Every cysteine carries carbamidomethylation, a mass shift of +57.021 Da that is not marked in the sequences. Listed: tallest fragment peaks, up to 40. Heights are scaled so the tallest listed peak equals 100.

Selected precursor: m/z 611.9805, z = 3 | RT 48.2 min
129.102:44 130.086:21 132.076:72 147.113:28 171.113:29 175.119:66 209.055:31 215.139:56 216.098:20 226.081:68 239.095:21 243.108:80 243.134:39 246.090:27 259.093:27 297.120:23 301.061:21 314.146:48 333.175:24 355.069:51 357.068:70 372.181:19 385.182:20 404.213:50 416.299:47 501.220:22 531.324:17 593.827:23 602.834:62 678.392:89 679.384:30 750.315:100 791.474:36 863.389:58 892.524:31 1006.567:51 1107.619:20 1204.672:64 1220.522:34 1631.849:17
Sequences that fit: {"NQAAMNPTNTIFDIKR": "confident, 99%"}
Molecular formula: C78H128N24O25S
Monoisotopic mass: 1832.9203 Da
Precursor mass error: -0.4 ppm
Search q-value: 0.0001
From protein: Endoplasmic reticulum chaperone BIP (ASPBRDRAFT_42852, A0A1L9UIM5)
Organism: Aspergillus brasiliensis
Peak labels: 175.119 = y1; 215.139 = int TI; 216.098 = int TN; 226.081 = b2-17; 243.108 = b2; 246.090 = int MN; 297.120 = b3-17; 314.146 = b3; 385.182 = b4; 416.299 = y3; 531.324 = y4; 593.827 = y10-18^2+; 602.834 = y10^2+; 678.392 = y5; 791.474 = y6; 892.524 = y7; 1006.567 = y8; 1107.619 = y9; 1204.672 = y10

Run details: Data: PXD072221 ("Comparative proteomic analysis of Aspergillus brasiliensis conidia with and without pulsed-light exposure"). The sample was sourced from Aspergillus brasiliensis CBS 101740. Sample conditions: strain: CBS 101740; material: conidia; treatment: pulsed light; dose: 1.24 J/cm2. The digesting enzyme was trypsin. Analysis was carried out on Q Exactive HF.